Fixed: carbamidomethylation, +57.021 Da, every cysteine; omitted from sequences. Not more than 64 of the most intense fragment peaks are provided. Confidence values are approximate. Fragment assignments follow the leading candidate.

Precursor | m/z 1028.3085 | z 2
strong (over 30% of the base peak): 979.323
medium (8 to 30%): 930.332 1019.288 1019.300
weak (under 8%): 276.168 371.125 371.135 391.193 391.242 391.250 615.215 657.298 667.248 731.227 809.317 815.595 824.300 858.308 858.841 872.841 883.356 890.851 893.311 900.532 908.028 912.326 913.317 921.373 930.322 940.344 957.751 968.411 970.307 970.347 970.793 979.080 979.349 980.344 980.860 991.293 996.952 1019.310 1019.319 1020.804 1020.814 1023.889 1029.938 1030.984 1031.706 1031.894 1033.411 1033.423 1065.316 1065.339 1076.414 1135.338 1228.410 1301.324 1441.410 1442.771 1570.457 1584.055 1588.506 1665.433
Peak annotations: y3 (371.135), y9 (1065.316), y13 (1665.433), b2 (276.168), b3 (391.193), b5 (657.298), b6 (824.300), b7 (991.293), b11 (1441.410), b12 (1570.457), y11-98 (1301.324), b7-98 (893.311), b10-98 (1228.410), b14-98(2+) (858.308), parent-98(2+) (979.323), parent-18(2+) (1019.300)
Call: KFDHES[+79.9663]S[+79.9663]PGT[+79.9663]DEDKS[+79.9663]G
Estimated confidence: very strong, 98%
Modified residues: phosphorylation on S6, phosphorylation on S7, phosphorylation on T10 and phosphorylation on S15 | Formula: C71H110N20O43P4 | Calculated mass: 2054.5986 Da | Intensity explained: 44% | Cleavages seen: 8 of 15 | From protein: Peptidyl-prolyl cis-trans isomerase G (PPIG, Q13427) | Position in protein: 739-754 | Species: Homo sapiens | Neutral mass: 2054.602 Da | Residues the ladder does not order: K1-F2, H4-E5, P8-D11, K14-G16

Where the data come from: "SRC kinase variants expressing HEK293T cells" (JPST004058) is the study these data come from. The material is from Homo sapiens. The protein sample was treated with trypsin for digestion.